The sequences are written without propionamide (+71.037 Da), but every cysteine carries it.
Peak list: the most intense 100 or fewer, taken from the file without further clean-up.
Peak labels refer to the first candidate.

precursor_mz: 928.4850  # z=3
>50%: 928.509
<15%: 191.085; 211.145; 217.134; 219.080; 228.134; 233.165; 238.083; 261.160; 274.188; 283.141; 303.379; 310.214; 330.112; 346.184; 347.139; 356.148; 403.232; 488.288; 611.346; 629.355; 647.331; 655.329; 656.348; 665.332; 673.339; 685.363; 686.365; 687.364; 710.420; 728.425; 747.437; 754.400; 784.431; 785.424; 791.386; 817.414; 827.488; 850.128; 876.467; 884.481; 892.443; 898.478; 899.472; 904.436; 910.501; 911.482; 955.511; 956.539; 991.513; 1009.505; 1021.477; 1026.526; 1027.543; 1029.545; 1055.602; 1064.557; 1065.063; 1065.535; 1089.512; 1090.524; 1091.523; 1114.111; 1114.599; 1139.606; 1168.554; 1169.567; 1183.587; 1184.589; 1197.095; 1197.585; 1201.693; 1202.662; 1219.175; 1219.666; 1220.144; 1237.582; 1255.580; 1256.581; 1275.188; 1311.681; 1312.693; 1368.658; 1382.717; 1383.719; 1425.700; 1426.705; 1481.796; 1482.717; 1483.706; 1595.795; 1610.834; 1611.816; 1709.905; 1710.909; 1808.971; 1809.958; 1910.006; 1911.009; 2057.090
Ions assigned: y5+ at 673.34, y10+ at 1183.59, y11+ +K at 1311.68, y12+ +A at 1382.72, y13+ +V at 1481.80, y14+ +E at 1610.83, y15+ +V at 1709.91, y16+ +V at 1808.97, y17+ +T at 1910.01, y17++ at 955.51, y18+ +F at 2057.09, y19++ +A at 1064.56, y20++ +V at 1114.11, y22++ +PI at 1219.18, b2+ +M[+15.9949]A at 219.08, b3+ +Q at 347.14, b6+ +PIV at 656.35, y5-H2O+ at 655.33, y11-H2O++ at 647.33, b3-CH4SO+ at 283.14, b3-NH3+ at 330.11, a2+ at 191.09, internal PIV at 310.21, y19++ 13C at 1065.06, y10+ 13C at 1184.59, y11+ 13C at 1312.69, y12+ 13C at 1383.72, y15+ 13C at 1710.91, y17+ 13C at 1911.01
Call: M[+15.9949]AQPIVAFTVVEVAKPNIGENWPTR, probability 90%
Molecular formula: C126H199N33O36S | Monoisotopic mass: 2782.4476 Da | Bond coverage: 14 of 24 | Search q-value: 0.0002 | Source protein: RNA helicase aquarius (AQR, O60306) | Position in protein: 510-534 | Observed mass: 2782.433 Da | Order not fixed by the main ion series: M1-A2, P4-I5, P16-E20, N21-R25

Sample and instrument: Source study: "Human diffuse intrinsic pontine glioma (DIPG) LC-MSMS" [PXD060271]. Sample organism: Homo sapiens. Protein digestion was performed with trypsin. Fragmentation: HCD; instrument: Q Exactive HF.